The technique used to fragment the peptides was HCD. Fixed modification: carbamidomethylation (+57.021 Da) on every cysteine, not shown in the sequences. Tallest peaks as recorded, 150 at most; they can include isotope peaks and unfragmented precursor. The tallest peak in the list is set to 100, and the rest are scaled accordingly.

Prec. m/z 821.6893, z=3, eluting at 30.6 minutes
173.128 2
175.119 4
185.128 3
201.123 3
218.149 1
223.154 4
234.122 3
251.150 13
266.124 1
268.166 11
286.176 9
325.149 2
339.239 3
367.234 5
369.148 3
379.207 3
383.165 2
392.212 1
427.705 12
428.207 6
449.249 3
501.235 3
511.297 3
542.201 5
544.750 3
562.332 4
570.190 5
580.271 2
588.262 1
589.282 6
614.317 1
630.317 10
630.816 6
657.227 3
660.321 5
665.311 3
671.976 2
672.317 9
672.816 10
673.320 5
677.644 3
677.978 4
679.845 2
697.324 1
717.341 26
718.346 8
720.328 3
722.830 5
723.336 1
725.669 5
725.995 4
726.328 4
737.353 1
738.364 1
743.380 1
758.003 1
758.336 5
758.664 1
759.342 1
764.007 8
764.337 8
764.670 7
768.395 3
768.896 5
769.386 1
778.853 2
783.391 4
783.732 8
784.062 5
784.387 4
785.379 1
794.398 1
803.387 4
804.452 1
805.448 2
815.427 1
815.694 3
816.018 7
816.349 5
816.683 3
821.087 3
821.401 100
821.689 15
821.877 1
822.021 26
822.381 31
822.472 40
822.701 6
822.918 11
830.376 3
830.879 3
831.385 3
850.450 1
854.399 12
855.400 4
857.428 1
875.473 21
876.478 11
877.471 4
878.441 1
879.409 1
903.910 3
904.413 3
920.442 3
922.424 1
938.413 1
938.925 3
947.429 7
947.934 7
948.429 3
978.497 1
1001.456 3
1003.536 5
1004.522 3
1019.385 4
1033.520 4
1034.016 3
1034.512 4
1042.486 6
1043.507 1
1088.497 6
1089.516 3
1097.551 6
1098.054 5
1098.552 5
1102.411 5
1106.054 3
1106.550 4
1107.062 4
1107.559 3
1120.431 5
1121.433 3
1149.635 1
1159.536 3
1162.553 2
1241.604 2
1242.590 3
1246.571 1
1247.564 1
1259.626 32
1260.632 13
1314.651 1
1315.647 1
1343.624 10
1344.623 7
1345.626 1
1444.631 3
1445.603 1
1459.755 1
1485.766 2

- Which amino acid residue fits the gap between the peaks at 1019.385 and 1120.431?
  The gap comes to 101.046. The residue that fits is threonine (T), residue mass 101.048.

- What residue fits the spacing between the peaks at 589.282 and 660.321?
  A residue mass of 71.037, that of alanine (A), matches the observed gap of 71.039.

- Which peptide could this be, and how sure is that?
  [Carbamyl]-MNSGHSFSQTPSASFHGAGGGWGR
Assignment confidence: firm

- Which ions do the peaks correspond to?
  175.119 -> y1; 266.124 -> int HGA; 369.148 -> int SGHS; 427.705 -> y9²⁺; 428.207 -> y9²⁺ M+1; 501.235 -> y10²⁺; 544.750 -> y11²⁺; 580.271 -> y12²⁺; 589.282 -> y6; 657.227 -> b6; 660.321 -> y7; 672.317 -> y14²⁺; 672.816 -> y14²⁺ M+1; 673.320 -> y14²⁺ M+2; 717.341 -> y8; 718.346 -> y8 M+1; 722.830 -> y15²⁺; 723.336 -> y15²⁺ M+1; 815.694 -> p-H2O³⁺; 816.018 -> p-NH3³⁺; 816.349 -> p-NH3³⁺ M+1; 816.683 -> p-NH3³⁺ M+2; 821.689 -> p³⁺; 822.021 -> p³⁺ M+1; 830.376 -> y17²⁺; 830.879 -> y17²⁺ M+1; 831.385 -> y17²⁺ M+2; 854.399 -> y9; 855.400 -> y9 M+1; 903.910 -> y18²⁺; 904.413 -> y18²⁺ M+1; 938.413 -> y19-H2O²⁺; 938.925 -> y19-NH3²⁺; 947.429 -> y19²⁺; 947.934 -> y19²⁺ M+1; 948.429 -> y19²⁺ M+2; 1001.456 -> y10; 1019.385 -> b9; 1088.497 -> y11; 1120.431 -> b10; 1121.433 -> b10 M+1; 1159.536 -> y12; 1246.571 -> y13; 1247.564 -> y13 M+1; 1343.624 -> y14; 1344.623 -> y14 M+1; 1345.626 -> y14 M+2